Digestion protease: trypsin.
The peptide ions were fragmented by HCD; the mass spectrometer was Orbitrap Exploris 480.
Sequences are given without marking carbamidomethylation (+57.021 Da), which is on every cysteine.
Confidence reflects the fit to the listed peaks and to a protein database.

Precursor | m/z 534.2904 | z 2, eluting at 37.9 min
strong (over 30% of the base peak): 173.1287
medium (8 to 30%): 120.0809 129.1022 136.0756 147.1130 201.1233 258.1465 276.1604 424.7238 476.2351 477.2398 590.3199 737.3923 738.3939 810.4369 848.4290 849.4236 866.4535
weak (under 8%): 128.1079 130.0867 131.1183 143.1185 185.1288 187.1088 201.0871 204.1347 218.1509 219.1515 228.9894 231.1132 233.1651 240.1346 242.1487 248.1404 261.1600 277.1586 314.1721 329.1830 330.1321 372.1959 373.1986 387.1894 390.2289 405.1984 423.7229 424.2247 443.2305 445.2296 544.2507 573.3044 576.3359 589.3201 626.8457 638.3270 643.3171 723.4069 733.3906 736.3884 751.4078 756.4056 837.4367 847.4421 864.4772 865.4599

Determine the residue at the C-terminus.
The residue is lysine (K).

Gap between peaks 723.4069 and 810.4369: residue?
They sit 87.0300 apart, and that matches serine (S) (residue mass 87.0320).

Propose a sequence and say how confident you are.
GSISFVSSVGK
P(correct): 99%

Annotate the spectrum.
y1 at 147.11, y2 at 204.13, y6 at 576.34, y7 at 723.41, y8 at 810.44, b3 at 258.15, y1-H2O at 129.10, y1-NH3 at 130.09, y2-NH3 at 187.11, b3-H2O at 240.13, b6-H2O at 573.30, imm(F) at 120.08
Looks chimeric with: SLQFIAEEK [z=2] - b2 at 201.12, b3 at 329.18, y3 at 405.20, y4 at 476.24, y5 at 589.32, y6 at 736.39